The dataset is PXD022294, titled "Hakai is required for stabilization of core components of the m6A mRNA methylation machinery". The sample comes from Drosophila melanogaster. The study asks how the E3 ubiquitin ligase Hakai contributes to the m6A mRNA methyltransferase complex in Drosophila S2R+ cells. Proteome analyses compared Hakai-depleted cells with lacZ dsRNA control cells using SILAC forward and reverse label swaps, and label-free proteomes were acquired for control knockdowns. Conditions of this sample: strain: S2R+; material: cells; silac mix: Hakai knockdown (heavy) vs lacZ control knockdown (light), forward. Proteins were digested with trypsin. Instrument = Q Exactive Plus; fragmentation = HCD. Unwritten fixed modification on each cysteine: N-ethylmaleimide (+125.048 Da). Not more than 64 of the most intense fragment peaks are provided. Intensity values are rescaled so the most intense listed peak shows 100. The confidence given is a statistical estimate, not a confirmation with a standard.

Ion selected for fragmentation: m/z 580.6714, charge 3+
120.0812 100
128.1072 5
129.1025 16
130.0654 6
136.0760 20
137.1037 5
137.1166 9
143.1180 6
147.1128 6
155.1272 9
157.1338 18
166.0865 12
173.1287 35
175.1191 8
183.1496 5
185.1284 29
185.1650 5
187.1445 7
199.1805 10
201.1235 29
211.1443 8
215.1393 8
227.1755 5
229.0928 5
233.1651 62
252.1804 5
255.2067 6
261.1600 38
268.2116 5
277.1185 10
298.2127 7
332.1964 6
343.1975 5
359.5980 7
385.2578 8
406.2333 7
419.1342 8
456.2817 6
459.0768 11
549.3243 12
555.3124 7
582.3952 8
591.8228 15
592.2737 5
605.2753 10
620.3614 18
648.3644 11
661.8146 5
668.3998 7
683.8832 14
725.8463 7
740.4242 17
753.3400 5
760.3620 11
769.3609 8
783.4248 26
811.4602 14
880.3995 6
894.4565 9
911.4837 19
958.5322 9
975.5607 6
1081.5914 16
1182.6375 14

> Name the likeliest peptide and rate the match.
LFIALTGIQYAGSHLK(+8.01)
Confidence: very strong

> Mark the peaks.
immonium F at 120.0812, immonium Y at 136.0760, y1-H2O at 137.1166, y1 at 155.1272, internal-IA-CO at 157.1338, internal-IA at 185.1284, internal-LT-CO at 187.1445, internal-LT at 215.1393, a2 at 233.1651, b2 at 261.1600, y2 at 268.2116, internal-IAL at 298.2127, internal-FIA at 332.1964, internal-ALTG at 343.1975, y5 at 549.3243, y11^2 at 591.8228, y6 at 620.3614, y12^2 at 648.3644, y13^2 at 683.8832, y14^2 at 740.4242, y7 at 783.4248, y8-NH3 at 894.4565, y8 at 911.4837, y10 at 1081.5914, y11 at 1182.6375

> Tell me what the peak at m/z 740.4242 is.
The identity of the m/z 740.4242 peak is y14^2: the last 14 residues (IALTGIQYAGSHLK), charge 2+.

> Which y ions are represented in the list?
y1, y2, y5, y6, y7, y8, y10, y11, y12, y13 and y14.

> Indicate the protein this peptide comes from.
Very long-chain specific acyl-CoA dehydrogenase, mitochondrial (CG7461-RB, C9QPI7), residues 460 to 475; it is shared, with other genes numbering 1.

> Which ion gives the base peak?
mz=120.0812; ion=immonium F; description=the immonium ion of phenylalanine